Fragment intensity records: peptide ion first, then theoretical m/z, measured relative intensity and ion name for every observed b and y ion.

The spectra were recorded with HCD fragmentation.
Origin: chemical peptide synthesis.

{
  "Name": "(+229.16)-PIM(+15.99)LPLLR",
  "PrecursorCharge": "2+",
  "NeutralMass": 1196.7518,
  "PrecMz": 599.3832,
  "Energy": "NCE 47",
  "msms": [[175.12,100.0,"y1"],[288.20,9.0,"y2"],[327.22,4.0,"b1"],[401.29,2.0,"y3"],[440.31,43.0,"b2"],[498.34,29.0,"y4"],[587.34,17.0,"b3"],[611.42,12.0,"y5"],[700.43,8.0,"b4"]]
}

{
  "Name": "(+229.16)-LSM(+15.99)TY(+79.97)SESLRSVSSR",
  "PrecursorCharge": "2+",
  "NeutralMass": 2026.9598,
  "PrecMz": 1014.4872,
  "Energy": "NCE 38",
  "msms": [[175.12,46.0,"y1"],[262.15,13.0,"y2"],[343.25,100.0,"b1"],[349.18,26.0,"y3"],[430.29,55.0,"b2"],[448.25,17.0,"y4"],[535.28,40.0,"y5"],[554.29,6.0,"y10(2+)"],[675.81,11.0,"y11(2+)"],[691.38,5.0,"y6"],[747.35,4.0,"b10(2+)"],[804.47,5.0,"y7"],[843.36,6.0,"y14(2+)"],[891.50,24.0,"y8"],[1107.58,6.0,"y10"],[1350.60,17.0,"y11"],[1451.65,7.0,"y12"]]
}

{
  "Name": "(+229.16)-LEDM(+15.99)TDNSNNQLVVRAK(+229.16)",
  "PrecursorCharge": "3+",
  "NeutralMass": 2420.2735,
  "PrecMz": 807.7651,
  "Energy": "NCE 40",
  "msms": [[343.25,69.0,"b1"],[351.74,4.0,"y4(2+)"],[376.28,57.0,"y1"],[401.28,4.0,"y5(2+)"],[447.31,56.0,"y2"],[457.82,5.0,"y6(2+)"],[472.30,52.0,"b2"],[521.85,6.0,"y7(2+)"],[578.87,9.0,"y8(2+)"],[587.32,100.0,"b3"],[603.41,13.0,"y3"],[635.89,11.0,"y9(2+)"],[679.41,7.0,"y10(2+)"],[702.48,17.0,"y4"],[734.36,6.0,"b4"],[736.43,32.0,"y11(2+)"],[793.94,32.0,"y12(2+)"],[801.55,18.0,"y5"],[844.47,5.0,"y13(2+)"],[914.63,15.0,"y6"],[1042.69,6.0,"y7"],[1156.74,7.0,"y8"]]
}